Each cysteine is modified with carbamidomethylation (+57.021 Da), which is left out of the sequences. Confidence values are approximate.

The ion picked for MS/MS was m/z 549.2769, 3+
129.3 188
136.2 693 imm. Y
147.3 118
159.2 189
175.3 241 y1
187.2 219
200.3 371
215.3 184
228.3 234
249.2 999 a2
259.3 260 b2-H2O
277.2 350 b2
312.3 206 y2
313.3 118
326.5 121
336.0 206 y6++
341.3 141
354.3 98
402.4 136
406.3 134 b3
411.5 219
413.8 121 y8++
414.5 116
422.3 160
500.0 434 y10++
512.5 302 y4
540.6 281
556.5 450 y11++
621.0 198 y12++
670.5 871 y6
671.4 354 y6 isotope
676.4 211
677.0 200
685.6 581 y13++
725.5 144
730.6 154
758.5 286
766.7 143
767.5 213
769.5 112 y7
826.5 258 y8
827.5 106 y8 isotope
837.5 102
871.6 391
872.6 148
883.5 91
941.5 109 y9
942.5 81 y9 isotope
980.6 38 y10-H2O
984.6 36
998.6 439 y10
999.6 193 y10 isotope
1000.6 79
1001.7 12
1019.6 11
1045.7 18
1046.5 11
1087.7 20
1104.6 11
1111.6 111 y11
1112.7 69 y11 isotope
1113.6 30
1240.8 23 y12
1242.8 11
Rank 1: LYEEIGDGVSATVHR (confidence 0.99)
PTMs: none | Chemical formula: C71H112N20O25 | Error: -1.1 ppm | Bonds covered: 11 of 14 | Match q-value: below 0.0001 | Measured neutral mass: 1644.809 Da | Residues whose order the peaks leave open: L1-Y2, S10-A11, T12-V13

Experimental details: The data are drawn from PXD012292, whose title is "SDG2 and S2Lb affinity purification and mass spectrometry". Sample organism: Arabidopsis thaliana. Affinity purification-mass spectrometry was used to identify proteins interacting with the Arabidopsis histone H3K4 methyltransferase SDG2 and the COMPASS-like subunit S2Lb. Immunoprecipitates from myc-SDG2 and S2Lb-GFP expressing seedlings were compared with wild-type seedling controls across biological replicates. Conditions of this sample: material: seedlings; time: 10 days old. Proteins were cut into peptides with trypsin. The experiment used Orbitrap Fusion as its mass spectrometer. Low-resolution MS/MS; allow 0.5 m/z on fragment masses.